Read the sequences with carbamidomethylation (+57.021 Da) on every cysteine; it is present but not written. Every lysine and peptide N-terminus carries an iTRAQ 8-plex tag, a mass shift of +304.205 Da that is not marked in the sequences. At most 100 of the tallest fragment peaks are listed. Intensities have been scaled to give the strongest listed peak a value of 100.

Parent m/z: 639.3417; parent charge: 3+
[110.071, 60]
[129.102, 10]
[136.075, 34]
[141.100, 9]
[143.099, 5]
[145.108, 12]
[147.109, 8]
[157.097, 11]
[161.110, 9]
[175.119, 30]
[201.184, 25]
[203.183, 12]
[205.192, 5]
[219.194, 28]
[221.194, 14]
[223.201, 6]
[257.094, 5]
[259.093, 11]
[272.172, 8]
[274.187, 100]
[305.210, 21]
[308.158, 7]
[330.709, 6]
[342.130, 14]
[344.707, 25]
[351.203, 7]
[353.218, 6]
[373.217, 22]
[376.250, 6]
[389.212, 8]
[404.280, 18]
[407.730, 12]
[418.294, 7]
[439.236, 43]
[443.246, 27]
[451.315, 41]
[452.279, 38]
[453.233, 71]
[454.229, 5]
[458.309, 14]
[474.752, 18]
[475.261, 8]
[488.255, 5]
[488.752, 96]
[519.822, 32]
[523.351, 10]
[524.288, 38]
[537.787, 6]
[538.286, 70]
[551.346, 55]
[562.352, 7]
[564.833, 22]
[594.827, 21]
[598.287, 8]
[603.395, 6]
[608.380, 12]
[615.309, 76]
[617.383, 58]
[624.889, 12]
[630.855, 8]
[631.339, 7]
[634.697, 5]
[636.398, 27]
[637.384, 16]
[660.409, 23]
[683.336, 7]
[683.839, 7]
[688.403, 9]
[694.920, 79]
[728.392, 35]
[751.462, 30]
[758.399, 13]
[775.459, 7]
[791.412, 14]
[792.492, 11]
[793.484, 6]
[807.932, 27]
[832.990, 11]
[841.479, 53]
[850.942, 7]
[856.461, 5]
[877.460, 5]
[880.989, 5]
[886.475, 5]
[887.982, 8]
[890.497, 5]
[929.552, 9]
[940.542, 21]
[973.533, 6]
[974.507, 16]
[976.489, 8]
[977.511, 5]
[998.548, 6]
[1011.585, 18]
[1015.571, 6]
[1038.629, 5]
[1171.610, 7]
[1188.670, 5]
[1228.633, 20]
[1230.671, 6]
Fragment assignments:
m/z 175.119: y1 +R
m/z 274.187: y2 +V
m/z 389.212: y3 +D
m/z 615.309: y5 +PE
m/z 308.158: y5²⁺
m/z 728.392: y6 +L
m/z 841.479: y7 +L
m/z 940.542: y8 +V
m/z 1011.585: y9 +A
m/z 1171.610: y10 +C
m/z 1228.633: y11 +G
m/z 452.279: b1 +F
m/z 551.346: b2 +V
m/z 688.403: b3 +H
m/z 344.707: b3²⁺
m/z 373.217: b4²⁺ +G
m/z 453.233: b5²⁺ +C
m/z 976.489: b6 +A
m/z 488.752: b6²⁺
m/z 538.286: b7²⁺ +V
m/z 594.827: b8²⁺ +L
m/z 598.287: y5-NH3
m/z 523.351: a2
m/z 660.409: a3
m/z 342.130: internal PED
m/z 110.071: Imm-H
m/z 305.210: cleaved tag
Sequence: FVHGCAVLLPEDVR, good
Molecular formula: C79[13C]7H138N23[15N]O23S
Mass error: -13.5 ppm
Intensity explained: 48%
Cleavages seen: 12 of 13
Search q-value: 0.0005
Source protein: SPX domain-containing protein (PHATRDRAFT_50019, B7GCM8)
Taxon: Phaeodactylum tricornutum
Measured neutral mass: 1915.003 Da

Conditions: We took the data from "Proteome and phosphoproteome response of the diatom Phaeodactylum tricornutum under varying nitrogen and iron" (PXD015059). Source species: Phaeodactylum tricornutum. Sample conditions: material: cells. Proteins were subjected to digestion with trypsin. Tandem mass spectra were obtained on LTQ Orbitrap Velos.